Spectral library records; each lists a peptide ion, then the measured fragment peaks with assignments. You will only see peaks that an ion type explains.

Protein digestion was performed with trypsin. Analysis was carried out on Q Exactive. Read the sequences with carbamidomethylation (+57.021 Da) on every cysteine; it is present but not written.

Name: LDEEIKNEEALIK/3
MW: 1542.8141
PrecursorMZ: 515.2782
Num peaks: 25
102.055 33 Imm-E
129.102 100 y1-H2O
130.086 44 y1-NH3
147.112 62 y1
201.123 35 a2
229.118 23 b2
242.186 8 y2-H2O
260.196 30 y2
356.107 7 DEE-H2O internal
373.133 7 NEE internal
373.280 6 y3
374.118 33 DEE internal
444.172 19 NEEA internal
444.313 14 y4
487.202 4 b4
501.229 4 KNEE internal
573.354 5 y5
649.350 4 y11-H2O²⁺
702.404 4 y6
715.869 7 y12²⁺
798.429 11 y7-H2O
799.418 4 y7-NH3
816.448 33 y7
944.549 34 y8
1057.620 4 y9
Conf.: 99%

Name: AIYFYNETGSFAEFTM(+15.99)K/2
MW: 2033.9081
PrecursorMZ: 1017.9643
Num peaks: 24
120.082 18 Imm-F
129.102 5 y1-H2O
130.086 2 y1-NH3
136.076 100 Imm-Y
147.113 2 y1
157.134 23 a2
185.129 23 b2
219.114 2 FA internal
230.150 3 y2-CH4SO
249.090 3 TM(+15.99) internal
278.115 5 YN internal
283.144 31 YF-CO internal
294.148 6 y2
311.139 18 YF internal
331.198 5 y3-CH4SO
348.192 28 b3
395.197 9 y3
542.265 6 y4
607.310 3 y5-CH4SO
671.309 3 y5
678.346 5 y6-CH4SO
742.339 3 y6
825.414 4 y7-CH4SO
1476.668 5 y13-CH4SO
Conf.: 99%

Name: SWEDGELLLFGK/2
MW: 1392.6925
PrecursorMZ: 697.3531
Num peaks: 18
102.054 16 Imm-E
120.081 21 Imm-F
129.102 10 y1-H2O
130.086 8 y1-NH3
147.113 9 y1
159.091 19 Imm-W
186.123 10 y2-H2O
187.071 5 GE internal
187.105 6 y2-NH3
204.134 41 y2
227.175 5 LL internal
246.123 100 a2
274.118 46 b2
300.154 9 GEL internal
302.098 9 EDG internal
351.201 47 y3
415.179 13 DGEL internal
464.285 25 y4
Conf.: 99%

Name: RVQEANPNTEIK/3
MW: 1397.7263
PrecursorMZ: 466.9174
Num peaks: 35
102.055 25 Imm-E
112.087 6 Imm-R-NH3
120.081 7 b2-NH3²⁺
129.103 29 y1-H2O
130.086 21 y1-NH3
147.113 31 y1
192.622 5 b3²⁺
212.103 20 NP internal
213.088 4 TE-H2O internal
216.098 10 NT internal
228.182 7 a2
231.098 8 TE internal
239.151 5 b2-NH3
256.177 29 b2
260.197 25 y2
313.151 15 PNT internal
327.131 5 NTE-H2O internal
345.140 6 NTE internal
356.241 6 a3
367.208 11 b3-NH3
371.230 4 y3-H2O
384.236 68 b3
442.194 34 PNTE internal
485.281 53 a4
490.285 17 y4
513.280 100 b4
555.278 6 PNTEI internal
556.319 6 a5
584.315 42 b5
604.326 10 y5
670.362 9 a6
681.330 21 b6-NH3
684.357 5 y6-NH3
698.356 55 b6
701.382 81 y6
Conf.: 99%

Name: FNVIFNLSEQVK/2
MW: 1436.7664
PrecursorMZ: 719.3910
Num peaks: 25
101.070 6 Imm-Q
102.055 5 Imm-E
120.081 80 Imm-F
129.102 14 y1-H2O
130.086 8 y1-NH3
147.113 14 y1
200.139 3 NL-CO internal
201.123 3 LS internal
228.132 2 NL internal
234.122 2 a2
240.097 6 EQ-H2O internal
245.093 16 b2-NH3
246.181 5 y2
258.108 3 EQ internal
262.118 100 b2
345.140 5 SEQ internal
357.210 4 y3-NH3
361.185 18 b3
374.238 5 y3
375.200 6 IFN internal
503.280 3 y4
590.309 5 y5
703.404 5 y6
817.431 3 y7
964.504 10 y8
Conf.: 99%

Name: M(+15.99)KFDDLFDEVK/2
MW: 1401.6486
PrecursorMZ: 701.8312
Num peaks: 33
102.055 13 Imm-E
120.081 40 Imm-F
129.102 100 y1-H2O
130.086 32 y1-NH3
147.112 39 y1
201.123 5 DL-CO internal
212.139 40 b2-CH4SO
228.170 3 y2-H2O
229.117 3 DL internal
245.077 8 DE internal
246.180 25 y2
259.111 7 b2-NH3
263.102 9 FD internal
276.137 18 b2
344.145 13 DDL internal
357.214 11 y3-H2O
359.208 9 b3-CH4SO
375.224 7 y3
376.186 6 DLF internal
378.129 18 FDD internal
392.143 8 FDE internal
423.203 5 b3
490.248 14 y4
491.208 12 FDDL internal
619.308 2 y5-H2O
637.315 12 y5
653.260 4 b5
750.399 11 y6
766.343 7 b6
865.421 10 y7
980.454 26 y8
1028.430 4 b8
1127.520 47 y9
Conf.: 99%